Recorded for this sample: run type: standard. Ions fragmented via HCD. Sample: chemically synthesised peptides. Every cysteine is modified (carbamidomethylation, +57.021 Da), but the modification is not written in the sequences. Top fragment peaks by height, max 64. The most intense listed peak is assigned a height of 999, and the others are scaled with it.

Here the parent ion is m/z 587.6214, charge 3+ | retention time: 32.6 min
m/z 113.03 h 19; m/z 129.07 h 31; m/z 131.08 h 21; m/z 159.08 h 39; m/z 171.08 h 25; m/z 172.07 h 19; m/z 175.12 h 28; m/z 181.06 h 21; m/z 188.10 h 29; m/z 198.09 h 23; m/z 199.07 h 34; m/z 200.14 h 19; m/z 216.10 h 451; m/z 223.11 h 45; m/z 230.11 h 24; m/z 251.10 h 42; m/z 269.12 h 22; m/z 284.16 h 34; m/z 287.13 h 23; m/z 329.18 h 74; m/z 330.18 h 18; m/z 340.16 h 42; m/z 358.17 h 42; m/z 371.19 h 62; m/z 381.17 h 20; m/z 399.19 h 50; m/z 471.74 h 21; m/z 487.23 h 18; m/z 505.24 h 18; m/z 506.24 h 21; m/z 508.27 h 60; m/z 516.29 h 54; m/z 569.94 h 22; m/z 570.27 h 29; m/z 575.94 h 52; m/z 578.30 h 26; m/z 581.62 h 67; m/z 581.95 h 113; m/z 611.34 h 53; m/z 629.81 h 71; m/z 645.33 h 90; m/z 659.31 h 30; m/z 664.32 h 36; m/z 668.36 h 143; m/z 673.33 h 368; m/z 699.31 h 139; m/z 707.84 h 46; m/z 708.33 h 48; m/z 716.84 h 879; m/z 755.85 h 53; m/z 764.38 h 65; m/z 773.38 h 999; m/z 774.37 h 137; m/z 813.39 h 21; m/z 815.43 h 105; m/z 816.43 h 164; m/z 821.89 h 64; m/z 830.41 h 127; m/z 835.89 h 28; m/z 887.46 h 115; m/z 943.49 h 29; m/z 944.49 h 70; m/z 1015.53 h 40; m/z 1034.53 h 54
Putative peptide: TNLSSSHFLEENQVR
Reliability: 0.99
Mods: none
Monoisotopic mass: 1759.8489 Da
Mass error: -3.7 ppm
Share of listed intensity explained: 70%
Cleavages seen: 11 of 14
Observed mass: 1759.842 Da
Residues the ladder does not order: S6-H7, N12-V14
Peak labels: 773.38 y13++, 716.84 y12++, 216.10 b2, 673.33 y11++, 774.37 y6, 830.41 y14++, 887.46 y7, 581.95 p-NH3+++, 645.33 y5, 329.18 b3, 629.81 y10++, 581.62 p-H2O+++, 764.38 y13-H2O++, 821.89 y14-NH3++, 1034.53 y8, 516.29 y4, 399.19 b4-NH3, 708.33 y12-NH3++, 707.84 y12-H2O++, 664.32 y11-H2O++, 199.07 b2-NH3, 188.10 a2, 175.12 y1, 198.09 b2-H2O